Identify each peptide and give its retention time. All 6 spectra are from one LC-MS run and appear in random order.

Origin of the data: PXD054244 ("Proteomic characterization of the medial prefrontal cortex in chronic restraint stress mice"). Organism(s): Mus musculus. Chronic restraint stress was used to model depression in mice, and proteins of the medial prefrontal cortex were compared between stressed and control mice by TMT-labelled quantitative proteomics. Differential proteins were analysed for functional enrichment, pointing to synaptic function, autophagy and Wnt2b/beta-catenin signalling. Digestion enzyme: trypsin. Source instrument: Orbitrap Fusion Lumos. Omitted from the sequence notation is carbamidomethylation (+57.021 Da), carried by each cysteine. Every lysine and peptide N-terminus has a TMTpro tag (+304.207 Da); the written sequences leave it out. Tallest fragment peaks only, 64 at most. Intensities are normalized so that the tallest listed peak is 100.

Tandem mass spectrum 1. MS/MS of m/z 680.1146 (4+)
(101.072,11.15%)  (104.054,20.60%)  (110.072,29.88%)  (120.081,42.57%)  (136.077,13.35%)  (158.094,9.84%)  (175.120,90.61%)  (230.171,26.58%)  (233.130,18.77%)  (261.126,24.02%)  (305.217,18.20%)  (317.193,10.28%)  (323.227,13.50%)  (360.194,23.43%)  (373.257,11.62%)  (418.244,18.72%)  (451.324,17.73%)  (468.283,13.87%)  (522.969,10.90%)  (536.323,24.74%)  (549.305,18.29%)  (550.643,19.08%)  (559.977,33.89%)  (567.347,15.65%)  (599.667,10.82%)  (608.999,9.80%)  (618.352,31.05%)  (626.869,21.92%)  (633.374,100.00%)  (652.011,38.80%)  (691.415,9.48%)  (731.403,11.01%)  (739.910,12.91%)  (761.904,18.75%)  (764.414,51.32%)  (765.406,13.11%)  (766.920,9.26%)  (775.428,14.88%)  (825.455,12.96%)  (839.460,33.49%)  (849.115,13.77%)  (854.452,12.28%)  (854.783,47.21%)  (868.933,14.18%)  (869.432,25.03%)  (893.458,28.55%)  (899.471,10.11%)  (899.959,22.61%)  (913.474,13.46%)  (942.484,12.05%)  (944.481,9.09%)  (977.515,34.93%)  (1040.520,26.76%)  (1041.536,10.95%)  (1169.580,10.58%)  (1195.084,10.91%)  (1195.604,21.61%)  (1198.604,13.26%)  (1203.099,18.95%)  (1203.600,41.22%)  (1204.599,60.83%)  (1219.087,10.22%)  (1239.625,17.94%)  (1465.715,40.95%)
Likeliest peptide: EKDRDPEAQFEMPYVVR (confidence 99%)
Labelled peaks:
(101.072,11.15%)(Imm-Q)  (104.054,20.60%)(Imm-M)  (110.072,29.88%)(?)  (120.081,42.57%)(Imm-F)  (136.077,13.35%)(Imm-Y)  (158.094,9.84%)(y1-NH3)  (175.120,90.61%)(y1)  (230.171,26.58%)(?)  (233.130,18.77%)(int. PY-CO)  (261.126,24.02%)(int. PY)  (305.217,18.20%)(tag ion)  (317.193,10.28%)(y5²⁺)  (323.227,13.50%)(?)  (360.194,23.43%)(int. PYV)  (373.257,11.62%)(y3)  (418.244,18.72%)(b5³⁺)  (451.324,17.73%)(?)  (468.283,13.87%)(?)  (522.969,10.90%)(?)  (536.323,24.74%)(y4)  (549.305,18.29%)(?)  (550.643,19.08%)(?)  (559.977,33.89%)(b9³⁺)  (567.347,15.65%)(?)  (599.667,10.82%)(?)  (608.999,9.80%)(b10³⁺)  (618.352,31.05%)(b5-NH3²⁺)  (626.869,21.92%)(b5²⁺)  (633.374,100.00%)(y5)  (652.011,38.80%)(b11³⁺)  (691.415,9.48%)(?)  (731.403,11.01%)(b7-NH3²⁺)  (739.910,12.91%)(b7²⁺)  (761.904,18.75%)(?)  (764.414,51.32%)(y6)  (765.406,13.11%)(?)  (766.920,9.26%)(b8-NH3²⁺)  (775.428,14.88%)(b8²⁺)  (825.455,12.96%)(?)  (839.460,33.49%)(b9²⁺)  (849.115,13.77%)(?)  (854.452,12.28%)(?)  (854.783,47.21%)(?)  (868.933,14.18%)(y14²⁺)  (869.432,25.03%)(y14²⁺ iso1)  (893.458,28.55%)(y7)  (899.471,10.11%)(?)  (899.959,22.61%)(?)  (913.474,13.46%)(?)  (942.484,12.05%)(?)  (944.481,9.09%)(?)  (977.515,34.93%)(b11²⁺)  (1040.520,26.76%)(y8)  (1041.536,10.95%)(?)  (1169.580,10.58%)(?)  (1195.084,10.91%)(?)  (1195.604,21.61%)(?)  (1198.604,13.26%)(?)  (1203.099,18.95%)(?)  (1203.600,41.22%)(?)  (1204.599,60.83%)(?)  (1219.087,10.22%)(?)  (1239.625,17.94%)(y10)  (1465.715,40.95%)(y12)
RT (min): 37.2

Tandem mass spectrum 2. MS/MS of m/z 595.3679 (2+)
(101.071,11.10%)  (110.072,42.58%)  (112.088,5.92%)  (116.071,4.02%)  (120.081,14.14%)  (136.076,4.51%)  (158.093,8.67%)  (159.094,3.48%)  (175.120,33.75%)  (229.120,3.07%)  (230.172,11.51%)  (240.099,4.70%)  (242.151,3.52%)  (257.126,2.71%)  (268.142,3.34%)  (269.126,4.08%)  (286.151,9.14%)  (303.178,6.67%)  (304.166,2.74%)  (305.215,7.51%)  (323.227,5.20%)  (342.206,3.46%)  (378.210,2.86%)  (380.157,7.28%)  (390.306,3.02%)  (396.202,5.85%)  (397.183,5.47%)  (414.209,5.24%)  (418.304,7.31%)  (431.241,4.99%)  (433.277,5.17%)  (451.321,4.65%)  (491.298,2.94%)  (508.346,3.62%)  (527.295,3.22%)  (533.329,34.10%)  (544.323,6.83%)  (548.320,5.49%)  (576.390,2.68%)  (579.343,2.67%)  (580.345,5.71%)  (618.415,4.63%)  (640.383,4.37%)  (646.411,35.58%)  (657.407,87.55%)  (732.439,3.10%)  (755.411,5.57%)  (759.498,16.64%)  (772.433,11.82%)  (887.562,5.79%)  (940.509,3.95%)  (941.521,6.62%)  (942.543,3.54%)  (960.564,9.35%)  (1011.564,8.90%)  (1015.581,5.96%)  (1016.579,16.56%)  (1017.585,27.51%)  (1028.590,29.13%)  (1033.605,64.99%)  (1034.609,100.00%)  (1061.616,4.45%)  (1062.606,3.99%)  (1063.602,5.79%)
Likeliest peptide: LDLLQQR (confidence 99%)
Labelled peaks:
(101.071,11.10%)(Imm-Q)  (110.072,42.58%)(?)  (112.088,5.92%)(Imm-R-NH3)  (116.071,4.02%)(?)  (120.081,14.14%)(?)  (136.076,4.51%)(?)  (158.093,8.67%)(y1-NH3)  (159.094,3.48%)(?)  (175.120,33.75%)(y1)  (229.120,3.07%)(?)  (230.172,11.51%)(?)  (240.099,4.70%)(?)  (242.151,3.52%)(?)  (257.126,2.71%)(?)  (268.142,3.34%)(?)  (269.126,4.08%)(?)  (286.151,9.14%)(y2-NH3)  (303.178,6.67%)(y2)  (304.166,2.74%)(?)  (305.215,7.51%)(tag ion)  (323.227,5.20%)(?)  (342.206,3.46%)(int. DLL)  (378.210,2.86%)(y6-NH3²⁺)  (380.157,7.28%)(?)  (390.306,3.02%)(a1)  (396.202,5.85%)(?)  (397.183,5.47%)(?)  (414.209,5.24%)(y3-NH3)  (418.304,7.31%)(b1)  (431.241,4.99%)(y3)  (433.277,5.17%)(?)  (451.321,4.65%)(?)  (491.298,2.94%)(?)  (508.346,3.62%)(?)  (527.295,3.22%)(y4-NH3)  (533.329,34.10%)(b2)  (544.323,6.83%)(y4)  (548.320,5.49%)(?)  (576.390,2.68%)(?)  (579.343,2.67%)(?)  (580.345,5.71%)(?)  (618.415,4.63%)(a3)  (640.383,4.37%)(y5-NH3)  (646.411,35.58%)(b3)  (657.407,87.55%)(y5)  (732.439,3.10%)(?)  (755.411,5.57%)(y6-NH3)  (759.498,16.64%)(b4)  (772.433,11.82%)(y6)  (887.562,5.79%)(b5)  (940.509,3.95%)(?)  (941.521,6.62%)(?)  (942.543,3.54%)(?)  (960.564,9.35%)(?)  (1011.564,8.90%)(?)  (1015.581,5.96%)(?)  (1016.579,16.56%)(?)  (1017.585,27.51%)(?)  (1028.590,29.13%)(?)  (1033.605,64.99%)(?)  (1034.609,100.00%)(?)  (1061.616,4.45%)(?)  (1062.606,3.99%)(?)  (1063.602,5.79%)(?)
RT (min): 40.3

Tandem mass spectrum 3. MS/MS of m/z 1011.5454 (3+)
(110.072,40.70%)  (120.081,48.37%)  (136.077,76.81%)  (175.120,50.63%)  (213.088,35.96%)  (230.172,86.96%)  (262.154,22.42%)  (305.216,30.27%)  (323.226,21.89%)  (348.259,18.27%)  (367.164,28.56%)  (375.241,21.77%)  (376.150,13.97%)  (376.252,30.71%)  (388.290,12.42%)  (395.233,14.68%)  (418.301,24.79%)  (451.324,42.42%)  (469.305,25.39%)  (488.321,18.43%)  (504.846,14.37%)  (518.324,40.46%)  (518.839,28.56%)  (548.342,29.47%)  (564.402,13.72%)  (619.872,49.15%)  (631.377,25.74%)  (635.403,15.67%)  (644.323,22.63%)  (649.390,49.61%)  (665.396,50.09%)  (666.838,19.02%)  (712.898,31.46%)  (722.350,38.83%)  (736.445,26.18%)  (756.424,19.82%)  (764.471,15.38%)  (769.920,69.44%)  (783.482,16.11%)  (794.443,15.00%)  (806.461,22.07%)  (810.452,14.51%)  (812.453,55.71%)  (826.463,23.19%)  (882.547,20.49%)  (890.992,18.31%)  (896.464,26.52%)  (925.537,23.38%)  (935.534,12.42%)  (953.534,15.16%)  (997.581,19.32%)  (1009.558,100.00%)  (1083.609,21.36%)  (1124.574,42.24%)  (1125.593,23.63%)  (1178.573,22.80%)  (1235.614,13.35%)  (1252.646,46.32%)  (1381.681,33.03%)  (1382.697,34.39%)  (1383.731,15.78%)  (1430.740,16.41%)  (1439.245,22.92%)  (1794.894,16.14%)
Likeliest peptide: AKEVSDGENLEQDLCTFLISR (confidence 90%)
Labelled peaks:
(110.072,40.70%)(?)  (120.081,48.37%)(Imm-F)  (136.077,76.81%)(?)  (175.120,50.63%)(y1)  (213.088,35.96%)(?)  (230.172,86.96%)(?)  (262.154,22.42%)(y2)  (305.216,30.27%)(tag ion)  (323.226,21.89%)(?)  (348.259,18.27%)(a1)  (367.164,28.56%)(?)  (375.241,21.77%)(y3)  (376.150,13.97%)(?)  (376.252,30.71%)(b1)  (388.290,12.42%)(?)  (395.233,14.68%)(?)  (418.301,24.79%)(?)  (451.324,42.42%)(?)  (469.305,25.39%)(b3²⁺)  (488.321,18.43%)(y4)  (504.846,14.37%)(?)  (518.324,40.46%)(?)  (518.839,28.56%)(b4²⁺)  (548.342,29.47%)(?)  (564.402,13.72%)(?)  (619.872,49.15%)(b6²⁺)  (631.377,25.74%)(?)  (635.403,15.67%)(y5)  (644.323,22.63%)(?)  (649.390,49.61%)(?)  (665.396,50.09%)(?)  (666.838,19.02%)(?)  (712.898,31.46%)(b8²⁺)  (722.350,38.83%)(?)  (736.445,26.18%)(y6)  (756.424,19.82%)(?)  (764.471,15.38%)(?)  (769.920,69.44%)(b9²⁺)  (783.482,16.11%)(?)  (794.443,15.00%)(?)  (806.461,22.07%)(?)  (810.452,14.51%)(?)  (812.453,55.71%)(?)  (826.463,23.19%)(b10²⁺)  (882.547,20.49%)(?)  (890.992,18.31%)(b11²⁺)  (896.464,26.52%)(y7)  (925.537,23.38%)(?)  (935.534,12.42%)(?)  (953.534,15.16%)(?)  (997.581,19.32%)(?)  (1009.558,100.00%)(y8)  (1083.609,21.36%)(?)  (1124.574,42.24%)(y9)  (1125.593,23.63%)(?)  (1178.573,22.80%)(?)  (1235.614,13.35%)(y10-NH3)  (1252.646,46.32%)(y10)  (1381.681,33.03%)(y11)  (1382.697,34.39%)(?)  (1383.731,15.78%)(?)  (1430.740,16.41%)(?)  (1439.245,22.92%)(?)  (1794.894,16.14%)(y15)
RT (min): 56.8

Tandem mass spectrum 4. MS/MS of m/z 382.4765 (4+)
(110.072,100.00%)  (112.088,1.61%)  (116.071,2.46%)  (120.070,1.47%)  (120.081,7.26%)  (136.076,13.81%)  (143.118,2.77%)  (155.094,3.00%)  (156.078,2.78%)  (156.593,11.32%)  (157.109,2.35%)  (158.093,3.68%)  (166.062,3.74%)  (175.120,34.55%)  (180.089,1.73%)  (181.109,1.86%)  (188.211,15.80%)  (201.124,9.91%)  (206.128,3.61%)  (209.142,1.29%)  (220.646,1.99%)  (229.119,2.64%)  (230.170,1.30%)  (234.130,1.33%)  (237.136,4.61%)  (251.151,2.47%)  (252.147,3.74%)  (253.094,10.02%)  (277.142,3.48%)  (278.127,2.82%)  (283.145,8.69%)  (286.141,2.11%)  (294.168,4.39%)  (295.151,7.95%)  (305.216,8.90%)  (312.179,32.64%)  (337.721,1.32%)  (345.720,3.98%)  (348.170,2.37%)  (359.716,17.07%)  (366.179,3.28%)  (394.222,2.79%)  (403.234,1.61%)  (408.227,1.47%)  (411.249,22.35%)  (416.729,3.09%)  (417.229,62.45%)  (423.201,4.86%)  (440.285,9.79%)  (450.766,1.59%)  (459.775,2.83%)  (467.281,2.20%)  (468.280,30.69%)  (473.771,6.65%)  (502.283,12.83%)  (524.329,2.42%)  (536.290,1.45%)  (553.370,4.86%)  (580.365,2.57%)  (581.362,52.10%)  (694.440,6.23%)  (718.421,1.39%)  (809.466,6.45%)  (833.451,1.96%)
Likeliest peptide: YLHDLGIVHR (confidence 99%)
Labelled peaks:
(110.072,100.00%)(Imm-H)  (112.088,1.61%)(Imm-R-NH3)  (116.071,2.46%)(?)  (120.070,1.47%)(?)  (120.081,7.26%)(?)  (136.076,13.81%)(Imm-Y)  (143.118,2.77%)(?)  (155.094,3.00%)(?)  (156.078,2.78%)(?)  (156.593,11.32%)(y2²⁺)  (157.109,2.35%)(y1-H2O)  (158.093,3.68%)(y1-NH3)  (166.062,3.74%)(?)  (175.120,34.55%)(y1)  (180.089,1.73%)(?)  (181.109,1.86%)(?)  (188.211,15.80%)(?)  (201.124,9.91%)(int. DL-CO)  (206.128,3.61%)(y3²⁺)  (209.142,1.29%)(int. VH-CO)  (220.646,1.99%)(?)  (229.119,2.64%)(int. DL)  (230.170,1.30%)(?)  (234.130,1.33%)(?)  (237.136,4.61%)(int. VH)  (251.151,2.47%)(int. LH)  (252.147,3.74%)(?)  (253.094,10.02%)(int. HD)  (277.142,3.48%)(?)  (278.127,2.82%)(?)  (283.145,8.69%)(?)  (286.141,2.11%)(int. DLG)  (294.168,4.39%)(y2-H2O)  (295.151,7.95%)(y2-NH3)  (305.216,8.90%)(tag ion)  (312.179,32.64%)(y2)  (337.721,1.32%)(?)  (345.720,3.98%)(?)  (348.170,2.37%)(?)  (359.716,17.07%)(b3²⁺)  (366.179,3.28%)(int. LHD)  (394.222,2.79%)(y3-NH3)  (403.234,1.61%)(?)  (408.227,1.47%)(b4-H2O²⁺)  (411.249,22.35%)(y3)  (416.729,3.09%)(?)  (417.229,62.45%)(b4²⁺)  (423.201,4.86%)(int. HDLG)  (440.285,9.79%)(a1)  (450.766,1.59%)(?)  (459.775,2.83%)(?)  (467.281,2.20%)(?)  (468.280,30.69%)(b1)  (473.771,6.65%)(b5²⁺)  (502.283,12.83%)(b6²⁺)  (524.329,2.42%)(y4)  (536.290,1.45%)(?)  (553.370,4.86%)(a2)  (580.365,2.57%)(?)  (581.362,52.10%)(b2)  (694.440,6.23%)(y6)  (718.421,1.39%)(b3)  (809.466,6.45%)(y7)  (833.451,1.96%)(b4)
RT (min): 32.4

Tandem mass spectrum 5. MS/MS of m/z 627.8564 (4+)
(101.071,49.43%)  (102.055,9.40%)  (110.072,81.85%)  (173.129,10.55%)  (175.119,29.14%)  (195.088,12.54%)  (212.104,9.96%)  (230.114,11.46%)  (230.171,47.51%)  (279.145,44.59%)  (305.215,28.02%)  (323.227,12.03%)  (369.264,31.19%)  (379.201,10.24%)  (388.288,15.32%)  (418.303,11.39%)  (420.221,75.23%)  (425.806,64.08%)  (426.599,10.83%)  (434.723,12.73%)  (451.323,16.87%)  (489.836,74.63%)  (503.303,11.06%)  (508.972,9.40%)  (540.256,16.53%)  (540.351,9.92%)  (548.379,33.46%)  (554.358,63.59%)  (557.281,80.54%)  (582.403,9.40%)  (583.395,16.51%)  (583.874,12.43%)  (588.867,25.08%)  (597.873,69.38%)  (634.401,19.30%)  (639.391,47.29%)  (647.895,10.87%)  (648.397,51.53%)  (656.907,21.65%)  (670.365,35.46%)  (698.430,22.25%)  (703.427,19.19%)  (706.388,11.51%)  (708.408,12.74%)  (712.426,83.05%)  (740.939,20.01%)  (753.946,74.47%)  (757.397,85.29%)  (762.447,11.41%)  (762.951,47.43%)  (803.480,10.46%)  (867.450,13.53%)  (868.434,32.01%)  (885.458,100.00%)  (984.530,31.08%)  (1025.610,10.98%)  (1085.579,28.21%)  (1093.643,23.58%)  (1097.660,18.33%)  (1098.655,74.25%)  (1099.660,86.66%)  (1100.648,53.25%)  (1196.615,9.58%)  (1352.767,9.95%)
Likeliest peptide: KLQESTQTVQSLHGSTR (confidence 99%)
Labelled peaks:
(101.071,49.43%)(Imm-Q)  (102.055,9.40%)(Imm-E)  (110.072,81.85%)(Imm-H)  (173.129,10.55%)(?)  (175.119,29.14%)(y1)  (195.088,12.54%)(int. HG)  (212.104,9.96%)(int. TQ-H2O)  (230.114,11.46%)(int. TQ)  (230.171,47.51%)(?)  (279.145,44.59%)(y5²⁺)  (305.215,28.02%)(tag ion)  (323.227,12.03%)(?)  (369.264,31.19%)(b1²⁺)  (379.201,10.24%)(y7²⁺)  (388.288,15.32%)(?)  (418.303,11.39%)(?)  (420.221,75.23%)(y4)  (425.806,64.08%)(b2²⁺)  (426.599,10.83%)(?)  (434.723,12.73%)(y8-NH3²⁺)  (451.323,16.87%)(?)  (489.836,74.63%)(b3²⁺)  (503.303,11.06%)(?)  (508.972,9.40%)(?)  (540.256,16.53%)(y5-NH3)  (540.351,9.92%)(?)  (548.379,33.46%)(?)  (554.358,63.59%)(b4²⁺)  (557.281,80.54%)(y5)  (582.403,9.40%)(?)  (583.395,16.51%)(?)  (583.874,12.43%)(?)  (588.867,25.08%)(b5-H2O²⁺)  (597.873,69.38%)(b5²⁺)  (634.401,19.30%)(?)  (639.391,47.29%)(b6-H2O²⁺)  (647.895,10.87%)(?)  (648.397,51.53%)(b6²⁺)  (656.907,21.65%)(?)  (670.365,35.46%)(y6)  (698.430,22.25%)(?)  (703.427,19.19%)(b7-H2O²⁺)  (706.388,11.51%)(?)  (708.408,12.74%)(?)  (712.426,83.05%)(b7²⁺)  (740.939,20.01%)(?)  (753.946,74.47%)(b8-H2O²⁺)  (757.397,85.29%)(y7)  (762.447,11.41%)(?)  (762.951,47.43%)(b8²⁺)  (803.480,10.46%)(b9-H2O²⁺)  (867.450,13.53%)(y8-H2O)  (868.434,32.01%)(y8-NH3)  (885.458,100.00%)(y8)  (984.530,31.08%)(y9)  (1025.610,10.98%)(?)  (1085.579,28.21%)(y10)  (1093.643,23.58%)(?)  (1097.660,18.33%)(?)  (1098.655,74.25%)(?)  (1099.660,86.66%)(?)  (1100.648,53.25%)(?)  (1196.615,9.58%)(y11-NH3)  (1352.767,9.95%)(?)
RT (min): 25.8

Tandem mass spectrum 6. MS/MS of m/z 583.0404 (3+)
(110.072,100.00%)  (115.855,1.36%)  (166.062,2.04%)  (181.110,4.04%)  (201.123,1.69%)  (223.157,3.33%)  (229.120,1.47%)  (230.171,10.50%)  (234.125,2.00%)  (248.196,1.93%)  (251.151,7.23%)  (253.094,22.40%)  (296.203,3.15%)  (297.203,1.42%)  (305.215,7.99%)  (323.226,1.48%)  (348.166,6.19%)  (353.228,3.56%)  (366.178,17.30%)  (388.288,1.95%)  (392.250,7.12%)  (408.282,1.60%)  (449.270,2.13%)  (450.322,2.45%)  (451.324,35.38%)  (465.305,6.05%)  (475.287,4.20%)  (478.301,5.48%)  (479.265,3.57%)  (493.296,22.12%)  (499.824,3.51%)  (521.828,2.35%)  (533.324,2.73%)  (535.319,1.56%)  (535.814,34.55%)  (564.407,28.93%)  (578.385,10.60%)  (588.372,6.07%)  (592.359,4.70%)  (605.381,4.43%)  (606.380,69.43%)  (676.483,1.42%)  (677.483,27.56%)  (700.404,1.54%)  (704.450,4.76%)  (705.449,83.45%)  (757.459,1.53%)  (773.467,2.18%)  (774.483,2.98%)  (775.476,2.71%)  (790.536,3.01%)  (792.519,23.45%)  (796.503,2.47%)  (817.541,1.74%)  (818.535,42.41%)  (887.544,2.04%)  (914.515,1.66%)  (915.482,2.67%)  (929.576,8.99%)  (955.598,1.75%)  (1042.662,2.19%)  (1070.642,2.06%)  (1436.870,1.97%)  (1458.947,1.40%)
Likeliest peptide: STLVLHDLLK (confidence 99%)
Labelled peaks:
(110.072,100.00%)(Imm-H)  (115.855,1.36%)(?)  (166.062,2.04%)(?)  (181.110,4.04%)(?)  (201.123,1.69%)(int. DL-CO)  (223.157,3.33%)(int. LH-CO)  (229.120,1.47%)(int. DL)  (230.171,10.50%)(?)  (234.125,2.00%)(?)  (248.196,1.93%)(?)  (251.151,7.23%)(int. LH)  (253.094,22.40%)(int. HD)  (296.203,3.15%)(?)  (297.203,1.42%)(?)  (305.215,7.99%)(tag ion)  (323.226,1.48%)(?)  (348.166,6.19%)(?)  (353.228,3.56%)(?)  (366.178,17.30%)(int. LHD)  (388.288,1.95%)(?)  (392.250,7.12%)(b1)  (408.282,1.60%)(?)  (449.270,2.13%)(?)  (450.322,2.45%)(?)  (451.324,35.38%)(y1)  (465.305,6.05%)(a2)  (475.287,4.20%)(b2-H2O)  (478.301,5.48%)(b6²⁺)  (479.265,3.57%)(int. LHDL)  (493.296,22.12%)(b2)  (499.824,3.51%)(?)  (521.828,2.35%)(?)  (533.324,2.73%)(?)  (535.319,1.56%)(?)  (535.814,34.55%)(b7²⁺)  (564.407,28.93%)(y2)  (578.385,10.60%)(a3)  (588.372,6.07%)(b3-H2O)  (592.359,4.70%)(b8²⁺)  (605.381,4.43%)(?)  (606.380,69.43%)(b3)  (676.483,1.42%)(?)  (677.483,27.56%)(?)  (700.404,1.54%)(?)  (704.450,4.76%)(?)  (705.449,83.45%)(b4)  (757.459,1.53%)(?)  (773.467,2.18%)(?)  (774.483,2.98%)(?)  (775.476,2.71%)(?)  (790.536,3.01%)(a5)  (792.519,23.45%)(y4)  (796.503,2.47%)(?)  (817.541,1.74%)(?)  (818.535,42.41%)(b5)  (887.544,2.04%)(?)  (914.515,1.66%)(?)  (915.482,2.67%)(?)  (929.576,8.99%)(y5)  (955.598,1.75%)(b6)  (1042.662,2.19%)(y6)  (1070.642,2.06%)(?)  (1436.870,1.97%)(?)  (1458.947,1.40%)(?)
RT (min): 44.5